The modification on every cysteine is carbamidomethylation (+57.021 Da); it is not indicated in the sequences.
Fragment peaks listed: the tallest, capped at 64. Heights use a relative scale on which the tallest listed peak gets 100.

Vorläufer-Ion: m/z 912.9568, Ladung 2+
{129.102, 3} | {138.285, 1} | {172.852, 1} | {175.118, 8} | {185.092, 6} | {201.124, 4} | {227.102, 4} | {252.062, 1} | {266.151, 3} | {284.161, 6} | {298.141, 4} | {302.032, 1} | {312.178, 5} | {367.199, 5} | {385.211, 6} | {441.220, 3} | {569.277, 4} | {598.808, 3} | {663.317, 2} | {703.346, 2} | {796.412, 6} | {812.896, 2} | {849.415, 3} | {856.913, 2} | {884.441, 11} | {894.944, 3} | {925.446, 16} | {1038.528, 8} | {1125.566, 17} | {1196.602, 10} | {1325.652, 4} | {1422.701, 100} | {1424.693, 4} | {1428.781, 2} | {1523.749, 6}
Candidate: LSTTPEASIENLQEHR
How sure: 0.99
Runners-up: none in contention
Formula: C76H125N23O29
Theoretical neutral mass: 1823.9014 Da
Error: -1.3 ppm
Matched intensity: 83%
Residues the ladder does not order: L1-S2, N11-L12
Ion assignments: 175.118 y1, 201.124 b2, 227.102 int PE, 284.161 b3-H2O, 298.141 int PEA, 312.178 y2, 385.211 b4-H2O, 441.220 y3, 569.277 y4, 598.808 y10++, 663.317 y11++, 703.346 y12-NH3++, 796.412 y6, 812.896 y14++, 925.446 y7, 1038.528 y8, 1125.566 y9, 1196.602 y10, 1325.652 y11, 1422.701 y12, 1523.749 y13

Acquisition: Sample origin: Enterobacter cloacae. Recorded for this sample: strain: ATCC 23355; material: cell lysate; extract: streptavidin enrichment of click-labelled proteins. Digestion enzyme: trypsin. What were the spectra measured on? Q Exactive Plus. These are deconvoluted peaks, so an ion of higher charge, the precursor included, can appear at its 1+ m/z.